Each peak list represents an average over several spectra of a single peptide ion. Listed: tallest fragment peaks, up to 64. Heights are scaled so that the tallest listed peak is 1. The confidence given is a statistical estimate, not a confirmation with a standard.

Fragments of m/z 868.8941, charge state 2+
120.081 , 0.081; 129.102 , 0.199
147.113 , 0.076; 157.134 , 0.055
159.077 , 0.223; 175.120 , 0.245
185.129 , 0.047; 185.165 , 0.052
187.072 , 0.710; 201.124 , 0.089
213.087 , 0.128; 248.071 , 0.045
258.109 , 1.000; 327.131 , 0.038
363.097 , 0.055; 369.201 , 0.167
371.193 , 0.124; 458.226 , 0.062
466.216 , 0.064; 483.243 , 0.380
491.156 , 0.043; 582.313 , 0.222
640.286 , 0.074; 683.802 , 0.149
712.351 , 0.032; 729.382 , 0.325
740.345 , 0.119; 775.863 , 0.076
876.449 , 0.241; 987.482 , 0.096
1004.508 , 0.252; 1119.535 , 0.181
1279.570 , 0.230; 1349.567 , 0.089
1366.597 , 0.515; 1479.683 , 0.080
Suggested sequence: DAALSC[+57.0215]DQFFVNH[+57.0215]R
Est. probability: 0.99
Elemental formula: C74H109N23O24S
Stretches of unproven order: D1-A2
Peak labels: 175.12 (y1 +R), 369.20 (y2 +H[+57.0215]), 483.24 (y3 +N), 582.31 (y4 +V), 729.38 (y5 +F), 876.45 (y6 +F), 1004.51 (y7 +Q), 1119.54 (y8 +D), 1279.57 (y9 +C[+57.0215]), 640.29 (y9++), 1366.60 (y10 +S), 683.80 (y10++), 1479.68 (y11 +L), 740.35 (y11++), 775.86 (y12++ +A), 187.07 (b2 +DA), 258.11 (b3 +A), 371.19 (b4 +L), 458.23 (b5 +S), 466.22 (y3-NH3), 712.35 (y5-NH3), 987.48 (y7-NH3), 1349.57 (y10-NH3), 159.08 (a2), 157.13 (internal AL-CO), 185.13 (internal AL), 201.12 (internal LS), 248.07 (internal SC[+57.0215]), 363.10 (internal SC[+57.0215]D), 491.16 (internal SC[+57.0215]DQ), 120.08 (immonium F)

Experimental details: The biological source of the sample is Escherichia coli. Fragmentation type: HCD.